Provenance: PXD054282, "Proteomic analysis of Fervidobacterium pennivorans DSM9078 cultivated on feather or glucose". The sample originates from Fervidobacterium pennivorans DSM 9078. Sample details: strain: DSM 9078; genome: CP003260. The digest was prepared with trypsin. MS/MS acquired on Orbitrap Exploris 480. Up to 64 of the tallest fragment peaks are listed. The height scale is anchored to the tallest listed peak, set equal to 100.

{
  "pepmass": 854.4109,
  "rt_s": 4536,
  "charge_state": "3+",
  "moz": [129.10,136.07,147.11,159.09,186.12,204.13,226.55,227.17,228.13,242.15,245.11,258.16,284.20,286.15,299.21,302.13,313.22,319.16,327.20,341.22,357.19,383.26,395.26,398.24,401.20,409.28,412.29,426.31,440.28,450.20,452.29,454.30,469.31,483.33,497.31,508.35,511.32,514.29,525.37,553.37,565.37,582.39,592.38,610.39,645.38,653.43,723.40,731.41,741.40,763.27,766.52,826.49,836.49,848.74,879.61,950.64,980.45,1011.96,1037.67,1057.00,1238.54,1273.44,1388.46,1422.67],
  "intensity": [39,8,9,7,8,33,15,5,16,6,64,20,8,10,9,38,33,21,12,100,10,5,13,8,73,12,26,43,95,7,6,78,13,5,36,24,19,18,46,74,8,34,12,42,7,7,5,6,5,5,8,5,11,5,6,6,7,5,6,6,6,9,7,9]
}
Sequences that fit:
1. KGILQLLLASHDGDC(+57.02)TTC(+57.02)EMNGK (favoured)
2. KGILLQLLASHDGDC(+57.02)TTC(+57.02)EMNGK (outside chance)
Precursor neutral mass: 2560.211 Da
Peak identities, assuming the first: 129.10 -> y1-H2O, 147.11 -> y1, 186.12 -> b2, 204.13 -> y2, 299.21 -> b3, 395.26 -> b4-NH3, 412.29 -> b4, 645.38 -> b12^2+, 653.43 -> b6, 731.41 -> b14^2+, 766.52 -> b7, 848.74 -> parent-NH3^3+, 879.61 -> b8, 950.64 -> b9, 1037.67 -> b10, 1057.00 -> b19^2+